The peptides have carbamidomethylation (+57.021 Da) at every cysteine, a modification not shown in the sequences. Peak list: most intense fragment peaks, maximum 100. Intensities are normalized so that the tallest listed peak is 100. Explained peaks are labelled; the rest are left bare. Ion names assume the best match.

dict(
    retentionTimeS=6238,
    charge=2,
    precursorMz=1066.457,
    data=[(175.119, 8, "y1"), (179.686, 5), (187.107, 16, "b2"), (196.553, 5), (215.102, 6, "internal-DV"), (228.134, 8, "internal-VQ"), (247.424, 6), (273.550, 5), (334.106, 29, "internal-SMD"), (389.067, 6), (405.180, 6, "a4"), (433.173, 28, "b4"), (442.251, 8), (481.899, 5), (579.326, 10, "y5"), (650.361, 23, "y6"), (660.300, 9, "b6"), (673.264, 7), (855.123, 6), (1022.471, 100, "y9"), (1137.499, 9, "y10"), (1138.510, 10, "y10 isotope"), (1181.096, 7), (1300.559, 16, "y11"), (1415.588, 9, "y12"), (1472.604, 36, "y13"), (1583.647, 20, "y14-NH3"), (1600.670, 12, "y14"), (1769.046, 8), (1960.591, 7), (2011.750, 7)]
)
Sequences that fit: {"VSMDVQGDYDPCDASGFIR": 0.99}
Modified residues: only the fixed ones
Molecular formula: C89H134N24O33S2
Theoretical neutral mass: 2130.8987 Da
Intensity explained: 81%
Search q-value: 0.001
Protein match: Argininosuccinate synthase (ASS1, A0A671YR20)
Location: 383-401
Taxon: Sparus aurata
Peptide ends: one end was not made by the enzyme
Order taken from the database: V1-S2, M3-D4, P11-D13, S15-I18

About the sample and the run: Taxonomy: Sparus aurata. Sample conditions: material: liver; trial: net handling; time: 45 days. Digestion enzyme: trypsin. Analysis was carried out on Q Exactive.